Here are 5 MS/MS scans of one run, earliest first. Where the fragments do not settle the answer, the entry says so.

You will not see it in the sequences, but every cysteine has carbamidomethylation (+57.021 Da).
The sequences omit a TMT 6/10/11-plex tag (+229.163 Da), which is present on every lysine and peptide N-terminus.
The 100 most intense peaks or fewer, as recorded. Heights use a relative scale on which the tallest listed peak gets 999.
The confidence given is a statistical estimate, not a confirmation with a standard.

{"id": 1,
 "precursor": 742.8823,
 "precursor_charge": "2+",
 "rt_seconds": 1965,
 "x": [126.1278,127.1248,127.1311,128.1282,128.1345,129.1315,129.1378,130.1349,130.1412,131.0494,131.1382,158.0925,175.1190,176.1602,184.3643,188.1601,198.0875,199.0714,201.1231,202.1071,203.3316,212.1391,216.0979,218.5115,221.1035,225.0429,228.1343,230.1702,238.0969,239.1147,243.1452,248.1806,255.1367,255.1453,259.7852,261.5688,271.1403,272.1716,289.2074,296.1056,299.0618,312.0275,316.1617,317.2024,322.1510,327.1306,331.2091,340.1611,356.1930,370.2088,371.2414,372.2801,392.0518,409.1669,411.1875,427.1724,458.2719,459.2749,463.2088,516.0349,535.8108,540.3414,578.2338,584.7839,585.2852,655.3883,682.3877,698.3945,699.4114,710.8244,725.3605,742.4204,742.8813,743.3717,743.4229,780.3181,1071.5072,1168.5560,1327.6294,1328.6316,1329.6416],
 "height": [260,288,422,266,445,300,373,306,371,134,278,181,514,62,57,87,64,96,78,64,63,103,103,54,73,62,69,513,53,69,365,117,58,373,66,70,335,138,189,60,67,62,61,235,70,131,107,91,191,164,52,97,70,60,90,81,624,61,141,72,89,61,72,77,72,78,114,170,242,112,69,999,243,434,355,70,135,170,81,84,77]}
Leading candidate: SPPAENSDSPVR
Est. probability: 0.65
Precursor neutral mass: 1483.750 Da
Explained peaks: 126.1278 reporter, 127.1248 reporter, 127.1311 reporter, 128.1282 reporter, 128.1345 reporter, 129.1315 reporter, 129.1378 reporter, 130.1349 reporter, 130.1412 reporter, 131.1382 reporter, 158.0925 y1-NH3, 175.1190 y1, 230.1702 cleaved tag, 289.2074 a1, 317.2024 b1, 371.2414 y3, 458.2719 y4, 459.2749 y4 iso1, 584.7839 y11++, 585.2852 y11++ iso1, 742.8813 precursor++, 1071.5072 y10, 1168.5560 y11

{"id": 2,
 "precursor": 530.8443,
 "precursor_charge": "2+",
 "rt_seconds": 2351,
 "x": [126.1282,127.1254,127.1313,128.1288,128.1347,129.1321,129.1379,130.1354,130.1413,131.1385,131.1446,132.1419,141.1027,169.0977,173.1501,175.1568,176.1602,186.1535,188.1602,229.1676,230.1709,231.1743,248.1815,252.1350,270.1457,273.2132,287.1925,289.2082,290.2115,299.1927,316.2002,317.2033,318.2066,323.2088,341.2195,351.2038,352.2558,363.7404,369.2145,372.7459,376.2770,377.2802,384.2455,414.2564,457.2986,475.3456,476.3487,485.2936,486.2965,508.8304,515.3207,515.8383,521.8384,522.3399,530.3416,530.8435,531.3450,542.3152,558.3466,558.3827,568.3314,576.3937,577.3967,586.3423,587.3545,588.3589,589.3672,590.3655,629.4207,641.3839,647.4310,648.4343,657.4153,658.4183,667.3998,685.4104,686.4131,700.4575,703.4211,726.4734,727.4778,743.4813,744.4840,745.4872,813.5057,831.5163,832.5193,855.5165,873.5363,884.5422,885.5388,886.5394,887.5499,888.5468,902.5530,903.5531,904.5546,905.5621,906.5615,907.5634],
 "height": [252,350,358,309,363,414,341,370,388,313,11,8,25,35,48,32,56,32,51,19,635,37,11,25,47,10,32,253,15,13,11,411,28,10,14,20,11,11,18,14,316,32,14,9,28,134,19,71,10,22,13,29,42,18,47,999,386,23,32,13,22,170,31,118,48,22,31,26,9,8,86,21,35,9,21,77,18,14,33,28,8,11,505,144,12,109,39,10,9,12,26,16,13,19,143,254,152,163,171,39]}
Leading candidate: unassigned
Precursor neutral mass: 1059.674 Da

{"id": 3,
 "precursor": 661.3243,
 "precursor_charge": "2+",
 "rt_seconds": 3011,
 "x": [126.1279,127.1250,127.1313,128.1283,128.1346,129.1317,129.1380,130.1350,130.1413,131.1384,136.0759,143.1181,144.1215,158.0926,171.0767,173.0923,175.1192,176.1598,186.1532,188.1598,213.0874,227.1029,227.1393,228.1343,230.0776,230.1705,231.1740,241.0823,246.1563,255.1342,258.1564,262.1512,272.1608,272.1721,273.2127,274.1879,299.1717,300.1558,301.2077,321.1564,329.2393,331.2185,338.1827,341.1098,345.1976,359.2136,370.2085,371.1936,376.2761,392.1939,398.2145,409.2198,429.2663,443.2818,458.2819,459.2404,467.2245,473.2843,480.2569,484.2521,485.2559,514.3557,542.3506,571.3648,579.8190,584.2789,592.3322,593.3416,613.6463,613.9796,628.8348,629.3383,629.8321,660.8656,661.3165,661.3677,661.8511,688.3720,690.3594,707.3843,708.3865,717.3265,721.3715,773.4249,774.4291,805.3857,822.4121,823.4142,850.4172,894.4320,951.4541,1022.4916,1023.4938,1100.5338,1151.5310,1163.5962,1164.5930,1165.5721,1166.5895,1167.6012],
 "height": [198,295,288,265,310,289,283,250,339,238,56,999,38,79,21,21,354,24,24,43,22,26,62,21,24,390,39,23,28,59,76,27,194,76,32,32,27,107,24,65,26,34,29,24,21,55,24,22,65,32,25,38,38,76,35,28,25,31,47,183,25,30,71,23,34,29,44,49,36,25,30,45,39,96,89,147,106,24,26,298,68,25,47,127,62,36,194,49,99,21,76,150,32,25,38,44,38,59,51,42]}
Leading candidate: no reliable match
Precursor neutral mass: 1320.634 Da
Part of the spectrum fits: AQYEEIANR [z=2] - 175.1192 y1, 429.2663 b2, 473.2843 y4, 592.3322 b3, 721.3715 b4, 850.4172 b5, 894.4320 y7, 1022.4916 y8

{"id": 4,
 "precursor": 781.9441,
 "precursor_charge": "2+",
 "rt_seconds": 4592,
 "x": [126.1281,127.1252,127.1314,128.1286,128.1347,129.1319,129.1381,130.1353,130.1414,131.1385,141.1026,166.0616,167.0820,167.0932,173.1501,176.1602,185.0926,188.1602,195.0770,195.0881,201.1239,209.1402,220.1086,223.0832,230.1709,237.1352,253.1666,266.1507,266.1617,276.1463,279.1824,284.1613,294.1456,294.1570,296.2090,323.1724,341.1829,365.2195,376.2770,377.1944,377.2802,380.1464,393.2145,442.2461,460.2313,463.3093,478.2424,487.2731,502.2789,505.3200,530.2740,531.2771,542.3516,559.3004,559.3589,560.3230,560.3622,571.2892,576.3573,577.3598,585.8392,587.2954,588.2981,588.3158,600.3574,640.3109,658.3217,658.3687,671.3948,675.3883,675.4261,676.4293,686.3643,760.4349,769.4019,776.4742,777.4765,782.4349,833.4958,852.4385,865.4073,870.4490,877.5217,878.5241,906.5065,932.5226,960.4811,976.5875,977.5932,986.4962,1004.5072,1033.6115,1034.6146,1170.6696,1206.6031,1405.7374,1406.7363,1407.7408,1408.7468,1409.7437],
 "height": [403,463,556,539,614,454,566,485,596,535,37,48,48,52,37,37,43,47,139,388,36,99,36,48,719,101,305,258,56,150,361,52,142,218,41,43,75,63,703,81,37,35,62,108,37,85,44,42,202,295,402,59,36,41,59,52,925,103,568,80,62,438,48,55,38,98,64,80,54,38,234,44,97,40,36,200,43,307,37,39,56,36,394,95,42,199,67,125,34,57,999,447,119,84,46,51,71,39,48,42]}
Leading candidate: unassigned
Precursor neutral mass: 1561.874 Da

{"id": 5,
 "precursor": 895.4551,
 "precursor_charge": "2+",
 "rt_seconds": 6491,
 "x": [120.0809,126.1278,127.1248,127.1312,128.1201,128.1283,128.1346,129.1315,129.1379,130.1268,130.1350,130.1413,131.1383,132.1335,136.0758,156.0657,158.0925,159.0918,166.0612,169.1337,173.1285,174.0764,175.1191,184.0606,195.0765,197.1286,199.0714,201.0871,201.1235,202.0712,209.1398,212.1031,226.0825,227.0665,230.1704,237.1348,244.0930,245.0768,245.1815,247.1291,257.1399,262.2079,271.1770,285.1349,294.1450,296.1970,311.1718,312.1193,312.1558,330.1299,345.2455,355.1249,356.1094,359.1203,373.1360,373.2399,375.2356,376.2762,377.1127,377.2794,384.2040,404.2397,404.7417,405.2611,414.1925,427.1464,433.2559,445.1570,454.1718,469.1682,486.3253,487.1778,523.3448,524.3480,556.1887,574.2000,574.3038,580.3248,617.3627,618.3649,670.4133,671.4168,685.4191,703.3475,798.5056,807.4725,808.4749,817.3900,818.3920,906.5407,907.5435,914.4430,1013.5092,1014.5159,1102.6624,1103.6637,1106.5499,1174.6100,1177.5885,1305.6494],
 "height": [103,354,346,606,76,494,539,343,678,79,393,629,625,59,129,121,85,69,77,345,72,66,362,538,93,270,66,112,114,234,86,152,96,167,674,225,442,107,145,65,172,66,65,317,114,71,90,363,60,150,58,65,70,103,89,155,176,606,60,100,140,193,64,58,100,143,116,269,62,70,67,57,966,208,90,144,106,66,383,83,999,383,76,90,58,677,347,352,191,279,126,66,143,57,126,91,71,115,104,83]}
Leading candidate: not identified
Precursor neutral mass: 1788.896 Da

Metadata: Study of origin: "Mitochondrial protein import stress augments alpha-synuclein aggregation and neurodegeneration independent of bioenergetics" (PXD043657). Sample origin: Mus musculus. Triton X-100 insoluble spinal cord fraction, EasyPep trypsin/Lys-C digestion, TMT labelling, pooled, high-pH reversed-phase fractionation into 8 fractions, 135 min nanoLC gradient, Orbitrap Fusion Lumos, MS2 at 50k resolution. Conditions of this sample: material: spinal cord, Triton X-100 insoluble fraction; extract: 0.5% Triton X-100 insoluble fraction. Enzyme used for proteolysis: trypsin. Data were collected on Orbitrap Fusion Lumos.